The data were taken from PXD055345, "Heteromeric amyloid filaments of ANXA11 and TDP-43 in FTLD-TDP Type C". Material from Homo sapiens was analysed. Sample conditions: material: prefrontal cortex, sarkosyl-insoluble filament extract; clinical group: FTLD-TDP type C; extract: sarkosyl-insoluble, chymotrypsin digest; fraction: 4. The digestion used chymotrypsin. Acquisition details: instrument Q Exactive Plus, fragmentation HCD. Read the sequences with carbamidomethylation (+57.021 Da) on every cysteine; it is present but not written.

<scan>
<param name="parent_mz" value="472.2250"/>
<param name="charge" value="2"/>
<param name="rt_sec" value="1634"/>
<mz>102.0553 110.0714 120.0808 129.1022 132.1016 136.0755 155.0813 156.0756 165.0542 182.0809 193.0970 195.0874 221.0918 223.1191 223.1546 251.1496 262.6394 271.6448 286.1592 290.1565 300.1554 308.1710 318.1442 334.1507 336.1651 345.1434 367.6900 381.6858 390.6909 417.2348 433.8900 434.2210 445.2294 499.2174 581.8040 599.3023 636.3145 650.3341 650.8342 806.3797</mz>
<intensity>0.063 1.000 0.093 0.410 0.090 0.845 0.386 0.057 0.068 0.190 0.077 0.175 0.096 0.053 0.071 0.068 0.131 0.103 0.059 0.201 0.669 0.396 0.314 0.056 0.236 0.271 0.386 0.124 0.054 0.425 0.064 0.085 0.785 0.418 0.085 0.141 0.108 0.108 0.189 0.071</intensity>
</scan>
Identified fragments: 182.0809 (y1), 345.1434 (y2), 499.2174 (y4), 806.3797 (y7), 195.0874 (b2), 308.1710 (b3), 445.2294 (b4), 223.1191 (b4++), 271.6448 (b5++), 599.3023 (b6), 300.1554 (b6++), 381.6858 (b7++), 262.6394 (b5-H2O++), 417.2348 (a4), 155.0813 (int(PG)), 193.0970 (int(GY-CO)), 221.0918 (int(GY)), 223.1546 (int(LH-CO)), 251.1496 (int(LH)), 318.1442 (int(PGY)), 110.0714 (immonium H), 136.0755 (immonium Y)
Candidate: HGLHPGYY
Certainty: confident
Close rivals: nothing close
Modifications: none; Elemental formula: C45H58N12O11; Monoisotopic mass: 942.4348 Da; Matched intensity: 74%; Cleavages seen: 7 of 7; Taxon: Homo sapiens; Precursor neutral mass: 942.435 Da